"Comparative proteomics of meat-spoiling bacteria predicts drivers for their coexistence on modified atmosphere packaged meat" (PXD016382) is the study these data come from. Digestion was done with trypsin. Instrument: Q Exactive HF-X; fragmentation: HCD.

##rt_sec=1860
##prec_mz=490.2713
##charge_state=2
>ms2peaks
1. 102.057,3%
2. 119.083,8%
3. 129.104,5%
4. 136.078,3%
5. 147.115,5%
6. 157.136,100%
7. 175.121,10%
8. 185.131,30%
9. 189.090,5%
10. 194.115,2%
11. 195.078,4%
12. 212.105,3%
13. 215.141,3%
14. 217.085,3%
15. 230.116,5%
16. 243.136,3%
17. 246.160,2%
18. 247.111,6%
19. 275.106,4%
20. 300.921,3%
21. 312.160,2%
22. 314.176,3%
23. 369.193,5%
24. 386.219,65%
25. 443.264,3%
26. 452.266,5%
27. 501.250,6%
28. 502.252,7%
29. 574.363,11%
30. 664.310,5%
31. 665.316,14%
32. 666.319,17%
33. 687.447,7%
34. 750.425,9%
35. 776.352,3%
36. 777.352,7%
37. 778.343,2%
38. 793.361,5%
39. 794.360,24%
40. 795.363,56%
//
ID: TQAQQYLK (0.90)
Modifications: none
Molecular formula: C43H70N12O14
Theoretical neutral mass: 978.5134 Da
Error: +14.9 ppm
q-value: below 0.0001
From protein: Peptide ABC transporter substrate-binding protein (KII88_08875, A0AB35G295)
Location: 359-366
Organism: Leuconostoc gelidum
Precursor neutral mass: 978.528 Da
Assigned peaks: y1-H2O+ = 129.10, imm. Y = 136.08, y1+ = 147.12, b2-H2O+ = 212.11, b2+ = 230.12, y6+ = 750.43